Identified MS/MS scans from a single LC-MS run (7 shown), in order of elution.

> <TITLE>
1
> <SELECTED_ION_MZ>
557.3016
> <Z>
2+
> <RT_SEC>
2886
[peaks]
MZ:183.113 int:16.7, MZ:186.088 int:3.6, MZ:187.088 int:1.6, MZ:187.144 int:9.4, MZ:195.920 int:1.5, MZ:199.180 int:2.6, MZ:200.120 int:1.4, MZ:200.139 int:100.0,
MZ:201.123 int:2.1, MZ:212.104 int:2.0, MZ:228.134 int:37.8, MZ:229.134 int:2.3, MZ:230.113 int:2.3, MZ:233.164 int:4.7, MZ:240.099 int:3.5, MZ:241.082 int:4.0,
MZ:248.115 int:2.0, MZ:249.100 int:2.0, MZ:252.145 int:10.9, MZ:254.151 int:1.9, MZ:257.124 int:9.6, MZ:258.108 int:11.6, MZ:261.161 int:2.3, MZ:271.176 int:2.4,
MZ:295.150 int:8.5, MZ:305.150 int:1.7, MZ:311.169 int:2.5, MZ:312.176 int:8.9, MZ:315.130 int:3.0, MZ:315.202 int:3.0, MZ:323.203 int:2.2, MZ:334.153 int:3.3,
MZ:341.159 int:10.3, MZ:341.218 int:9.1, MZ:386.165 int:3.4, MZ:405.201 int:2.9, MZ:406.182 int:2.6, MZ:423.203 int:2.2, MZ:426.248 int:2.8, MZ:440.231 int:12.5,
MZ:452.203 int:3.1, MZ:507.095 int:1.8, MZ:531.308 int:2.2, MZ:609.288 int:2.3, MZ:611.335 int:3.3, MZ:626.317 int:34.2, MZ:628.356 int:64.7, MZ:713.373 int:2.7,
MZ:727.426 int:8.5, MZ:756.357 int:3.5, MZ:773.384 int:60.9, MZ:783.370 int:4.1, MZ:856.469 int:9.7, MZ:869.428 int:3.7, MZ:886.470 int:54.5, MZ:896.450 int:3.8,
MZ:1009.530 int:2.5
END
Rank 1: NIIFWQHR, probability 0.99
Fragment matches:
a2 200.139
b2 228.134
int. IF-CO 233.164
int. IF 261.161
y2-NH3 295.150
y4-NH3 2+ 305.150
y2 312.176
b3-H2O 323.203
int. FW 334.153
b3 341.218
y3-NH3 423.203
y3 440.231
int. WQH 452.203
y4-NH3 609.288
y4 626.317
y5-NH3 756.357
y5 773.384
y6 886.470

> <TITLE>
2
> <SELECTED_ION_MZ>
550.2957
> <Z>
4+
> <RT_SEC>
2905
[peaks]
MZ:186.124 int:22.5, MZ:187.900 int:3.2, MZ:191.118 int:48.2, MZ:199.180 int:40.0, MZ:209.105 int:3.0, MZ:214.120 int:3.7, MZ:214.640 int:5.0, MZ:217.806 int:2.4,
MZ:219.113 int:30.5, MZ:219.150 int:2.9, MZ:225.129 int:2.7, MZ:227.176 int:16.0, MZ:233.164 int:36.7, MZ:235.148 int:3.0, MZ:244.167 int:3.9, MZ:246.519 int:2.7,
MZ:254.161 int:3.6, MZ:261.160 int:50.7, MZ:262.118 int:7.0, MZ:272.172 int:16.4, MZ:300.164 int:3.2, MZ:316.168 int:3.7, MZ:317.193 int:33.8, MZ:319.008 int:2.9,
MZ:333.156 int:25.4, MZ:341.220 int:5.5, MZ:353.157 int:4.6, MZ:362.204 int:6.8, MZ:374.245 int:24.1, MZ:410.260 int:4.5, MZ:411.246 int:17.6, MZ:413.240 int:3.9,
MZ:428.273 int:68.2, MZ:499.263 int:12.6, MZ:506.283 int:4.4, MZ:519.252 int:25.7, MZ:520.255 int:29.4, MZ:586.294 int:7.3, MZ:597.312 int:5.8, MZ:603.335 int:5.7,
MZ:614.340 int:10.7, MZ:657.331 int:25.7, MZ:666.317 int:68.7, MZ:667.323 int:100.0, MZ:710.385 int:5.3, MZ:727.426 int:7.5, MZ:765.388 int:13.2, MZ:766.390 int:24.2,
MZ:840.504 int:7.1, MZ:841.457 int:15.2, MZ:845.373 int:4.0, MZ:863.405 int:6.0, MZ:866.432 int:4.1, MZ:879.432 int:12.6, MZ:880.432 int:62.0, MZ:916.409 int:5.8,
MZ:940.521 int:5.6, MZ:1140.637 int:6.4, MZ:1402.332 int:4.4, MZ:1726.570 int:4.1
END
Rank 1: LLNGTSTYAHTVVAIASHGASK, probability 0.90
Fragment matches:
a2 199.180
b2 227.176
b3 341.220
y4 362.204
y5 499.263
y6 586.294
y7 657.331
y9 841.457
y10 940.521
y12 1140.637
Further peaks fit a co-eluting peptide: AFNVFSDAAR (2+, m/z 549.27): b2 219.113, y3 317.193, b3 333.156, y5 519.252, y6 666.317, y7 765.388, y8 879.432

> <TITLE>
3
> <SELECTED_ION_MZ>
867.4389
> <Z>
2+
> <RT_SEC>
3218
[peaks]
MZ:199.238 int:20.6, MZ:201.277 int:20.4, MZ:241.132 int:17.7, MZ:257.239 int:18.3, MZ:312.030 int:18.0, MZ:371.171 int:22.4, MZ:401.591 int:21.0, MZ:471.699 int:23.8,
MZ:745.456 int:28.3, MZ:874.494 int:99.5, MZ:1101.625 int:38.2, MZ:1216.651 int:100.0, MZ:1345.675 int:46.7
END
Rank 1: TTWEDNIETEVLRK, probability 0.90
Fragment matches:
b3-H2O 371.171
y6 745.456
y7 874.494
y9 1101.625
y10 1216.651

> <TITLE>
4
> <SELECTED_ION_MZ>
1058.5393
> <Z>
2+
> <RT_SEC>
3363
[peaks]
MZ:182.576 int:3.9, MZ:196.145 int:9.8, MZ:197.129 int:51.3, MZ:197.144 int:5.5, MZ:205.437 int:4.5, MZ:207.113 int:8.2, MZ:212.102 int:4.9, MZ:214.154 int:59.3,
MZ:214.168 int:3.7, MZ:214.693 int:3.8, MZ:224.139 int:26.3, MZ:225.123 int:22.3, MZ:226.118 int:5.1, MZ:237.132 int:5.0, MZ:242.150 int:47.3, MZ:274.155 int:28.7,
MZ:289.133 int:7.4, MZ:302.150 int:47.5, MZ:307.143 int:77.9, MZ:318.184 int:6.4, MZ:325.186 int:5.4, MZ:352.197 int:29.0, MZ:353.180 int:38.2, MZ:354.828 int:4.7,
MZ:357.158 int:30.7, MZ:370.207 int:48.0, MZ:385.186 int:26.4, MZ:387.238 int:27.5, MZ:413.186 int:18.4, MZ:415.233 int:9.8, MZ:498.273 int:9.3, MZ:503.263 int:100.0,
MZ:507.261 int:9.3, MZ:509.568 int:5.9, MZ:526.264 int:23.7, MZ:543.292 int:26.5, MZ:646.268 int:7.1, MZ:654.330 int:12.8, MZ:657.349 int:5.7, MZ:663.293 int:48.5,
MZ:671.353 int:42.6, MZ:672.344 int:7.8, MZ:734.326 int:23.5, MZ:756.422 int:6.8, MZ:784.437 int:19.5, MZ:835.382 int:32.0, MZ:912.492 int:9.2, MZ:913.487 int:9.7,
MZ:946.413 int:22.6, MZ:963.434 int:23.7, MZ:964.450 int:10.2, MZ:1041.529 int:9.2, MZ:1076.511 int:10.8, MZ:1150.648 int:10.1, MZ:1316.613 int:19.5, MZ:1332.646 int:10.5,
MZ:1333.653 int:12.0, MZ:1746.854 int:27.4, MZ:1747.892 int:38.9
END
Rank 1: QLQPGFIQQIQTAC[+57.0215]PVC[+57.0215]K, probability 0.99
Fragment matches:
int. PV 197.129
a2 214.154
b2-H2O 224.139
b2-NH3 225.123
int. QP 226.118
b2 242.150
y2-H2O 289.133
int. PGF 302.150
y2 307.143
b3-H2O 352.197
b3-NH3 353.180
int. C[+57.0215]PV 357.158
b3 370.207
int. PGFI 415.233
y4 503.263
b5-NH3 507.261
int. PGFIQ 543.292
y5-NH3 646.268
b6-NH3 654.330
y5 663.293
b6 671.353
y6 734.326
b7 784.437
y7 835.382
b8 912.492
b8 13C 913.487
y8-NH3 946.413
y8 963.434
y9 1076.511
y11 1332.646
y11 13C 1333.653
y15 1746.854

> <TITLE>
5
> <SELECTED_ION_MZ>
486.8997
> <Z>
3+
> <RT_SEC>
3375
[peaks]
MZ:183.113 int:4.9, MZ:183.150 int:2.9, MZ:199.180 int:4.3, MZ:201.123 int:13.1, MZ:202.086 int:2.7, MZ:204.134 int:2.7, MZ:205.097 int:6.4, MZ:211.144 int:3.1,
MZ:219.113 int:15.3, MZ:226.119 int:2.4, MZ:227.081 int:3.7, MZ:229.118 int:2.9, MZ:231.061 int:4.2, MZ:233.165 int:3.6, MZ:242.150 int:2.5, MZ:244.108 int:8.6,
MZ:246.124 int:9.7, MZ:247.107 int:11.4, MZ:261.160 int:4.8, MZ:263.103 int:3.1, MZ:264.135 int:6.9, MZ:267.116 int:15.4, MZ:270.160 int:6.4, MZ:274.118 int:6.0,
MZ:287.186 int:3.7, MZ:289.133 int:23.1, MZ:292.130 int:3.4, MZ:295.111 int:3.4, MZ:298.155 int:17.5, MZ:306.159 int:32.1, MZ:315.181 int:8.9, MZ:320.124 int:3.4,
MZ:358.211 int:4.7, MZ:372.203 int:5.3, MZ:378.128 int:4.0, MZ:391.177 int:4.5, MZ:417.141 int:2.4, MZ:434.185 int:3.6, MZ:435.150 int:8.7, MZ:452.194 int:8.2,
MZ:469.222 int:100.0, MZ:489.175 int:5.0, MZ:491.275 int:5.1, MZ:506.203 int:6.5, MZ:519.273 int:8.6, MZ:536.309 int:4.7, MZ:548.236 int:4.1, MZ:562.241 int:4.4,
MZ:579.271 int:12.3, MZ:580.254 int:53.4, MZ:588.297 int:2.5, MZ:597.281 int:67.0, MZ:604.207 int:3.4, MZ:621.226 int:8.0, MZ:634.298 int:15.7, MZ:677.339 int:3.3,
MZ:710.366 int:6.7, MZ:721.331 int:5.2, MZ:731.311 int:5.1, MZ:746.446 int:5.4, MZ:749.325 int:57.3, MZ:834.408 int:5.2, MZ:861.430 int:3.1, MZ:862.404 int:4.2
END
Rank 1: KWGFDDLQYMR, probability 0.99
Fragment matches:
int. DL-CO 201.123
int. GF 205.097
int. DL 229.118
int. DD 231.061
int. LQ 242.150
int. WG 244.108
int. FD 263.103
int. QY-CO 264.135
int. YM-CO 267.116
a2 287.186
y2-NH3 289.133
int. QY 292.130
int. YM 295.111
b2-NH3 298.155
y2 306.159
b2 315.181
int. GFD 320.124
b3 372.203
int. FDD 378.128
int. WGF 391.177
int. GFDD 435.150
y3-NH3 452.194
y3 469.222
a4 491.275
int. WGFD 506.203
b4 519.273
y4-H2O 579.271
y4-NH3 580.254
y4 597.281
b5 634.298
y5 710.366
a6 721.331
b6-H2O 731.311
b6 749.325
b7 862.404

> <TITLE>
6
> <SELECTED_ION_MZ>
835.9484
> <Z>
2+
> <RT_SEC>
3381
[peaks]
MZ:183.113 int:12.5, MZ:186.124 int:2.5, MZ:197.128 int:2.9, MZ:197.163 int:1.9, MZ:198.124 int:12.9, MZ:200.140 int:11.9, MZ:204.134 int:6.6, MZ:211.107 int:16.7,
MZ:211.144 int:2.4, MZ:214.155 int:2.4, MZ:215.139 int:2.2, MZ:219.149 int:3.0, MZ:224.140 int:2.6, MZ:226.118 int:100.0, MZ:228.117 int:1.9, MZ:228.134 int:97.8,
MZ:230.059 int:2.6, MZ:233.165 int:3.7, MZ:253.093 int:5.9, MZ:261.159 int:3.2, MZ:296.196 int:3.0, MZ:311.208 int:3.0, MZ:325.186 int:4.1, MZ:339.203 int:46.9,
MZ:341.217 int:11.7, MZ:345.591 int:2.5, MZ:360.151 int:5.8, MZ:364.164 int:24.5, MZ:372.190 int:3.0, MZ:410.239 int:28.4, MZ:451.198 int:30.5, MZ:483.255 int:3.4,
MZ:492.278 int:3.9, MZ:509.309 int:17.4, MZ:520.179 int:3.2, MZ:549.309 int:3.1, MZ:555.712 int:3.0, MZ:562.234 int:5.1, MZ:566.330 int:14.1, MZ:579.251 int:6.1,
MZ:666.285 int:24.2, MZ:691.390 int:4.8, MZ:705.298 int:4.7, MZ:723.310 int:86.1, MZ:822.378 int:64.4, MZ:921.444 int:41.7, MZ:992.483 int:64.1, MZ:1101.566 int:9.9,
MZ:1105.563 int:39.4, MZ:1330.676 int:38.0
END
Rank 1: LNLPQIAVVGSQSC[+57.0215]GK, probability 0.99
Fragment matches:
y2-H2O 186.124
int. PQ-CO 198.124
a2 200.140
y2 204.134
b2-NH3 211.107
int. LP 211.144
int. PQ 226.118
b2 228.134
int. NLP 325.186
int. LPQ 339.203
b3 341.217
int. GSQS 360.151
y3 364.164
int. VGSQ 372.190
int. PQIA 410.239
y4 451.198
int. PQIAV 509.309
b5-NH3 549.309
y5-NH3 562.234
b5 566.330
y5 579.251
y6 666.285
y7-H2O 705.298
y7 723.310
y8 822.378
y9 921.444
y10 992.483
y11 1105.563
y13 1330.676

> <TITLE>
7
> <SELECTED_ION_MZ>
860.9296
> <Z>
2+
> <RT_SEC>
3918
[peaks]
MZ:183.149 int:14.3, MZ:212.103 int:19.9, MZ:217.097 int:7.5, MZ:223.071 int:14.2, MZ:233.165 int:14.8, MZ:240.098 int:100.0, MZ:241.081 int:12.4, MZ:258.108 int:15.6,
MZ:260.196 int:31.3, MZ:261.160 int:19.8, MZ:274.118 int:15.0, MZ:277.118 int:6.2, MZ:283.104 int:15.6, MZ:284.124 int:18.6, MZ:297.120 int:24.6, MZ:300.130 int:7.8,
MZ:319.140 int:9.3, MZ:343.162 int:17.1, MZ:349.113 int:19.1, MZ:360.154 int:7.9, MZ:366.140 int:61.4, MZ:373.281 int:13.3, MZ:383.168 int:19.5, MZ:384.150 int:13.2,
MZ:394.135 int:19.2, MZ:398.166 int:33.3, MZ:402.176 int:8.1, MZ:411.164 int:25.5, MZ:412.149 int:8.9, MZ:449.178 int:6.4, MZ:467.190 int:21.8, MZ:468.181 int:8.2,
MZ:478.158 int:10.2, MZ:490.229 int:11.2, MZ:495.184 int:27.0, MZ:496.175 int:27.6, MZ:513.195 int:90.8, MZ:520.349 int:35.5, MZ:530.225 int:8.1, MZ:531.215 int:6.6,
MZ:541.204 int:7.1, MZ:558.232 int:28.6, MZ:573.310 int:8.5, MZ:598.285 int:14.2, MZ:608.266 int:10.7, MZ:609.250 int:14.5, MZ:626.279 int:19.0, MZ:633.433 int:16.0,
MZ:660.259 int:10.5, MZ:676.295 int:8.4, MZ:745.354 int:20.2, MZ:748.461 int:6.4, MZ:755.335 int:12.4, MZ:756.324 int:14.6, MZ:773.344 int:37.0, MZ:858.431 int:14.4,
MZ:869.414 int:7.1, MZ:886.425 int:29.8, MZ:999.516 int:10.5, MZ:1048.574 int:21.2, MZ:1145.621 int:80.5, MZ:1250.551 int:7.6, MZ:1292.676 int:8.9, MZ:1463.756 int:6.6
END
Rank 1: EQGNFPGENDIFILK, probability 0.99
Fragment matches:
b2-H2O 240.098
b2-NH3 241.081
b2 258.108
y2 260.196
int. PGE 284.124
b3-H2O 297.120
int. QGN 300.130
int. GNF 319.140
int. NDI 343.162
y3 373.281
int. PGEN 398.166
b4-H2O 411.164
b4-NH3 412.149
int. NDIF 490.229
int. PGEND 513.195
y4 520.349
b5-H2O 558.232
y10 2+ 573.310
int. PGENDI 626.279
y5 633.433
y6 748.461
y9 1048.574
y10 1145.621
y13 1463.756

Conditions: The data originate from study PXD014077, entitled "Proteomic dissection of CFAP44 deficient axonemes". Source organism: Leishmania mexicana MHOM/GT/2001/U1103. The study asks how loss of the axonemal protein CFAP44 changes the protein composition of the Leishmania mexicana flagellar axoneme. Flagellar skeletons were purified from CFAP44 knockout promastigotes and the parental Cas9 T7 line and compared by label-free quantitative proteomics. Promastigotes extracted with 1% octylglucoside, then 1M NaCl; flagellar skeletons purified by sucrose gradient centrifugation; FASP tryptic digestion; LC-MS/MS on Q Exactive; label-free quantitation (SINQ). Sample details: strain: MHOM/GT/2001/U1103 Cas9 T7; material: flagellar skeletons (axonemes) of promastigotes; genotype: parental (Cas9 T7); extract: detergent- and salt-insoluble flagellar skeleton fraction. Digestion enzyme: trypsin. The fragmentation method was HCD, and the measurements were made on Q Exactive.